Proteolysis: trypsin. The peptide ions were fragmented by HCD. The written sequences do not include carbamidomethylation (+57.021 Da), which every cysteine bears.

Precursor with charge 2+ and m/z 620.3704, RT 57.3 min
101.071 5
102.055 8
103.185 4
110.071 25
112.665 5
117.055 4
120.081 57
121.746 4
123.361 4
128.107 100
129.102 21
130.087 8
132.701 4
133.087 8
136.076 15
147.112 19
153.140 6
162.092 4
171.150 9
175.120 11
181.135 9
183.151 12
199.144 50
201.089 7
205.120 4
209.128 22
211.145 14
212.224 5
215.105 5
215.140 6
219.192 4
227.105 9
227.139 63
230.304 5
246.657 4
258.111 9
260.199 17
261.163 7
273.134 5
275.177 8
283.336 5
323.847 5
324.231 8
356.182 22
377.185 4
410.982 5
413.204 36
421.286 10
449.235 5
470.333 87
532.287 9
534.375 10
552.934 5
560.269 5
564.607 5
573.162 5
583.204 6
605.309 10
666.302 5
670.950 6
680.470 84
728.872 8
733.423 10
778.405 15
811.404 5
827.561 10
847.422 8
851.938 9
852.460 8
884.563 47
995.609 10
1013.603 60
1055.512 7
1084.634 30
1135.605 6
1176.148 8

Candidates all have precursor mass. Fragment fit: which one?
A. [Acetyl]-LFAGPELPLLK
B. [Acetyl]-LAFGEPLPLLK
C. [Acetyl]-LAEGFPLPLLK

C, that is, [Acetyl]-LAEGFPLPLLK.

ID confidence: confident, 99%
Peak labels: immonium E 102.055, immonium F 120.081, a1 128.107, y1-H2O 129.102, y1-NH3 130.087, y1 147.112, internal PL-CO 183.151, a2 199.144, internal AE 201.089, b2-H2O 209.128, internal PL 211.145, b2 227.139, y2 260.199, internal LPL 324.231, b3 356.182, b4 413.204, y4 470.333, b5 560.269, y6 680.470, y8 884.563, y9-H2O 995.609, y9 1013.603, y10 1084.634